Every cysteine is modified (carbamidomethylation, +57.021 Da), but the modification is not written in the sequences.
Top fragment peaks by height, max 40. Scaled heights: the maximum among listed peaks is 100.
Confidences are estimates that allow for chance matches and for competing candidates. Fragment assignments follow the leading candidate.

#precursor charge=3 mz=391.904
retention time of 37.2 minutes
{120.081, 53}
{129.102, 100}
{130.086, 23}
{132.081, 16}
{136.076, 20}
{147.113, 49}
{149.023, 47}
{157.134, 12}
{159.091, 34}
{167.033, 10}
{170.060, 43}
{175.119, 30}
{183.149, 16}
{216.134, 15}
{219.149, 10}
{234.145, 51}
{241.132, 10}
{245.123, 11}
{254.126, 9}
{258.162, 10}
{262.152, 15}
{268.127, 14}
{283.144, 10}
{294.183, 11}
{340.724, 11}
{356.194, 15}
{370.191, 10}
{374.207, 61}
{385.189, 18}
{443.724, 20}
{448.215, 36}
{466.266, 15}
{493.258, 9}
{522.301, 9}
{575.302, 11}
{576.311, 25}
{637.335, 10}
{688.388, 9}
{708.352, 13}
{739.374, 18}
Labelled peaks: 147.113: y1 | 294.183: y2 | 466.266: y4 | 129.102: y1-H2O | 130.086: y1-NH3 | 120.081: immonium F
Putative peptide: KVGGALT[Dehydrated]VTAFK, 0.35
Neutral mass: 1172.690 Da

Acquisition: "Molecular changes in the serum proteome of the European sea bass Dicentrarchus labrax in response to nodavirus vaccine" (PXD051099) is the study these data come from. The origin of the sample is Dicentrarchus labrax. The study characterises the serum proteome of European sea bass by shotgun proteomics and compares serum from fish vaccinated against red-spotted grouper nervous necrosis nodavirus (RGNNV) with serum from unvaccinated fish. Conditions of this sample: material: blood serum. Protein cleavage by trypsin. Acquisition instrument: Orbitrap Exploris 480.